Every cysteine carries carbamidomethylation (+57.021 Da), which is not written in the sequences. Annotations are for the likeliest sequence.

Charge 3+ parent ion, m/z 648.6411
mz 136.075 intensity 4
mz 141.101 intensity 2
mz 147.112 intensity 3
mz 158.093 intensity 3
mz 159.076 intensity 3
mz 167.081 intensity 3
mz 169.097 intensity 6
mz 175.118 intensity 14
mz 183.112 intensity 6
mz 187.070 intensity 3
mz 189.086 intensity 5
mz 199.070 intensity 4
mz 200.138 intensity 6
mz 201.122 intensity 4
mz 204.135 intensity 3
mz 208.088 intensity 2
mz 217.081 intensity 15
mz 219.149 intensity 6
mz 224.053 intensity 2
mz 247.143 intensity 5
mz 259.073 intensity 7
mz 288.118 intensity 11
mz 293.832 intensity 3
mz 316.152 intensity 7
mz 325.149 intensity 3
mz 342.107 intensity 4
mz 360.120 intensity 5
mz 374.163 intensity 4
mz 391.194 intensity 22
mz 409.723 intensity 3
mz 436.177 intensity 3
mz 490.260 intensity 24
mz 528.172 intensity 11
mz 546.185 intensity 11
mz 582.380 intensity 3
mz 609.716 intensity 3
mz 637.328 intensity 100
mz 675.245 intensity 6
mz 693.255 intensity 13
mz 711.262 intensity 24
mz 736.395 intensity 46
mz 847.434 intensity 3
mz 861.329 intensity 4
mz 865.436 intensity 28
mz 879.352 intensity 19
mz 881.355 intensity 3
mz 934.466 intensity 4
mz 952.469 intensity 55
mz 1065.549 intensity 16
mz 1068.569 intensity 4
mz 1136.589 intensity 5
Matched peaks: 175.118: y1; 391.194: y3; 490.260: y4; 637.328: y5; 736.395: y6; 865.436: y7; 952.469: y8; 1065.549: y9; 1136.589: y10; 711.262: b6; 879.352: b8; 158.093: y1-NH3; 374.163: y3-NH3; 847.434: y7-H2O; 934.466: y8-H2O; 259.073: b2-H2O; 360.120: b3-H2O; 546.185: b5-H2O; 693.255: b6-H2O; 141.101: internal PA-CO; 159.076: internal TG; 169.097: internal PA; 183.112: internal LS-H2O; 187.070: internal GE; 189.086: internal SE-CO; 199.070: internal SE-H2O; 201.122: internal LS; 217.081: internal SE; 219.149: internal VF-CO; 247.143: internal VF; 288.118: internal TGE
Top hit: EM(+15.99)TGEFPALSEVFVSER - 99%
Formula: C85H130N20O30S
Backbone bonds with an ion: 10 of 16
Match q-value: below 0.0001
Protein: TraB domain-containing protein (MEDL_27325, A0A8S3RWN0)
Residues: 246-262
Species: Mytilus edulis
Order not shown by the fragments: E1-F6, S15-E16

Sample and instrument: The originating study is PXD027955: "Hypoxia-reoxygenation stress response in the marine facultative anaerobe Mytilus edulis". Organism(s): Mytilus edulis. Sample details: material: digestive gland mitochondria; extract: phosphoprotein enrichment; treatment: normoxic control. The peptides come from proteins digested with trypsin. Run on Q Exactive.